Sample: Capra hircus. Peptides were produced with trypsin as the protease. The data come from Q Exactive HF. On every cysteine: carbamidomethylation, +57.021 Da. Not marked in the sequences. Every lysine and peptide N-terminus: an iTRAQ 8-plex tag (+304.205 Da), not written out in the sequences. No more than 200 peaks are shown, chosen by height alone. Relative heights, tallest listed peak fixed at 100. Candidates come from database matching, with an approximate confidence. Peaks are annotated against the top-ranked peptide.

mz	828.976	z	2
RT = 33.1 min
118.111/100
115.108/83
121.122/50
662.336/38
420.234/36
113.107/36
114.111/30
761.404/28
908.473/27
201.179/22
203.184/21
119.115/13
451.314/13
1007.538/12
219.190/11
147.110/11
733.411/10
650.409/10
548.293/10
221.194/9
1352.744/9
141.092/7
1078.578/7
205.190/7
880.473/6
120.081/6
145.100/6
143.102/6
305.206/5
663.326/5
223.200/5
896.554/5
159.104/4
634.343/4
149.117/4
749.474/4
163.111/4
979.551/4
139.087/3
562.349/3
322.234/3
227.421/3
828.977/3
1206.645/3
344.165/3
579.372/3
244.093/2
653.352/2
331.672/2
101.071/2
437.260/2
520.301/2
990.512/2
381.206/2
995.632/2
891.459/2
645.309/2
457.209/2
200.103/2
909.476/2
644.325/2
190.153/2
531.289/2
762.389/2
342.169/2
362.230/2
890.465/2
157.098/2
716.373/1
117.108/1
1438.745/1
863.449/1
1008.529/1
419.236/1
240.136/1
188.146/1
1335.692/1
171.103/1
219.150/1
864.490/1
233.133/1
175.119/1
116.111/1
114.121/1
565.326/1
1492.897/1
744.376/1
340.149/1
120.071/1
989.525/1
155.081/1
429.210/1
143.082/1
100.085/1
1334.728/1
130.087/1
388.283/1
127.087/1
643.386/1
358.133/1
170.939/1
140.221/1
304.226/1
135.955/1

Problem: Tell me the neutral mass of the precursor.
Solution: The neutral mass is 1655.937 Da, from (m/z − 1.00728) × 2.

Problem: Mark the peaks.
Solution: 451.314 -> y1+; 579.372 -> y2+; 650.409 -> y3+; 749.474 -> y4+; 896.554 -> y5+; 420.234 -> b1+; 548.293 -> b2+; 662.336 -> b3+; 761.404 -> b4+; 908.473 -> b5+; 1007.538 -> b6+; 1078.578 -> b7+; 1206.645 -> b8+; 562.349 -> y2-NH3+; 644.325 -> b3-H2O+; 645.309 -> b3-NH3+; 744.376 -> b4-NH3+; 890.465 -> b5-H2O+; 989.525 -> b6-H2O+; 990.512 -> b6-NH3+; 520.301 -> a2+; 634.343 -> a3+; 733.411 -> a4+; 880.473 -> a5+; 979.551 -> a6+; 828.977 -> prec++; 200.103 -> internal-AQ; 101.071 -> Imm-Q; 113.107 -> reporter; 114.111 -> reporter; 114.121 -> reporter; 115.108 -> reporter; 116.111 -> reporter; 117.108 -> reporter; 118.111 -> reporter; 119.115 -> reporter; 121.122 -> reporter; 909.476 -> b5+ M+1

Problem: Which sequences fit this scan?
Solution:
#1 DQNVFVAQK [very high, 99%]